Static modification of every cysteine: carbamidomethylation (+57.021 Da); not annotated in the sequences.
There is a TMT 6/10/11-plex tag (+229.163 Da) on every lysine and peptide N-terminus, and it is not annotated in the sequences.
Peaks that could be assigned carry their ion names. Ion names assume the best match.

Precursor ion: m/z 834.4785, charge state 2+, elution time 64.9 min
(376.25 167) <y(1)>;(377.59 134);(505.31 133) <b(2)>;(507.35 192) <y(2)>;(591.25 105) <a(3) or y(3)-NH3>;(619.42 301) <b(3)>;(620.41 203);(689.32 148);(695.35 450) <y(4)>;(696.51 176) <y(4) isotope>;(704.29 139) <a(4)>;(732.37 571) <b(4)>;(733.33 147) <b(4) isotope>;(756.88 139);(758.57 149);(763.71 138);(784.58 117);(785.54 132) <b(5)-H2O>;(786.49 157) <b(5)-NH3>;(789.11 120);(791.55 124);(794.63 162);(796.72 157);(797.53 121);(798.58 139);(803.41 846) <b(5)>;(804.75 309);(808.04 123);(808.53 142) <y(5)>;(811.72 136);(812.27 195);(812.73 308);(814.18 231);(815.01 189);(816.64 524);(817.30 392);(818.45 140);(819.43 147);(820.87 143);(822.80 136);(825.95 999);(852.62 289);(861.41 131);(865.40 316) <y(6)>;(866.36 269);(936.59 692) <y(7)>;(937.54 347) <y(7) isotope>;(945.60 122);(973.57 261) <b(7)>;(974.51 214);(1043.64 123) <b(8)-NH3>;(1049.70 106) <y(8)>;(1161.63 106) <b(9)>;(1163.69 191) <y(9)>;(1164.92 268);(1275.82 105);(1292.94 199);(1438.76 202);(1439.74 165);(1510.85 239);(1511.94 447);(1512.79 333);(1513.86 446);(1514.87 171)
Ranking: {"FQNIAGLSTMK": 0.99}
Elemental formula: C69[13C]8H128N16[15N]2O20S
Theoretical neutral mass: 1666.9482 Da
Error: -3.5 ppm
Intensity explained: 38%
Protein's organism: Mus musculus
Order taken from the database: F1-Q2, S8-T9

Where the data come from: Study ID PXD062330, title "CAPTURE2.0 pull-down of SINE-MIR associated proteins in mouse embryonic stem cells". The biological material was derived from Mus musculus. The study asks which proteins associate with MIR (a SINE transposable element family) in mouse embryonic stem cells. Cell lines expressing biotinylated dCas9 with MIR-targeting sgRNAs were used for CAPTURE2.0 biotin pull-down, and the captured proteins were quantified by TMT-labelled mass spectrometry, with the conditions multiplexed in one run. Conditions of this sample: strain: embryonic stem cells; material: cells; extract: CAPTURE2.0 biotin pull-down (biotinylated dCas9 with MIR-targeting sgRNAs). Protease for the digest: trypsin. The mass spectrometer used was Orbitrap Eclipse, with CID as the fragmentation method. Low-resolution MS/MS; allow 0.5 m/z on fragment masses.